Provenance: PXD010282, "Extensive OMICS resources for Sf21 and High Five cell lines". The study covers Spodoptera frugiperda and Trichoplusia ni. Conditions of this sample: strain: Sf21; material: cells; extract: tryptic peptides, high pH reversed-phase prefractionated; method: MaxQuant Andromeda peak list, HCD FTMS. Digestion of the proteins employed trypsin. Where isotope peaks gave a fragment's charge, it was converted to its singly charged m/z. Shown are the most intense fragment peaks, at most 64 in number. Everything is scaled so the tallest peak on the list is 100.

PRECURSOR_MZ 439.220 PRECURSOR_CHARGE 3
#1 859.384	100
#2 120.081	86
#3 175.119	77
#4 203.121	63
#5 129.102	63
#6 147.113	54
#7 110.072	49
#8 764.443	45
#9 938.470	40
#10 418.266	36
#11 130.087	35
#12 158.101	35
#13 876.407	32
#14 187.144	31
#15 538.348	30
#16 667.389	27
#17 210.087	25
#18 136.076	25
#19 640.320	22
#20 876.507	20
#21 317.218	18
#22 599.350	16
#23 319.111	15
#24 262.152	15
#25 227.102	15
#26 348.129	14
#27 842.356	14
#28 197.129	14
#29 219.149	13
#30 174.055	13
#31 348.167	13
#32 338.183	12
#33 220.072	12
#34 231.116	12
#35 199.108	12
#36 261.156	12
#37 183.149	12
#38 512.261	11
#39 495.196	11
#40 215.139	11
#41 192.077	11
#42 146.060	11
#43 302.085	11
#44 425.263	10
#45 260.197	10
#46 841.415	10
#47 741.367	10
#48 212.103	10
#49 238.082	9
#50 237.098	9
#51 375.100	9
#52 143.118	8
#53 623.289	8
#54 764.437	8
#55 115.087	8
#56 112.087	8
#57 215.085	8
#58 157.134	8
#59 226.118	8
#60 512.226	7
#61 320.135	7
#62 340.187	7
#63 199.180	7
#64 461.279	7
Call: MVFPNEHSLNK
Chance of being right: 90%
PTMs: none; Molecular formula: C58H90N16O17S; Monoisotopic mass: 1314.6391 Da; Intensity explained: 32%; Bond coverage: 5 of 10; Observed mass: 1314.638 Da; Order taken from the database: M1-V2, N5-L9
Fragment assignments:
110.072	immonium H
120.081	immonium F
129.102	y(1)-H2O
130.087	y(1)-NH3
147.113	y(1)
203.121	a(2)
231.116	b(2)
261.156	y(2)
338.183	int HSL
841.415	y(7)
938.470	y(8)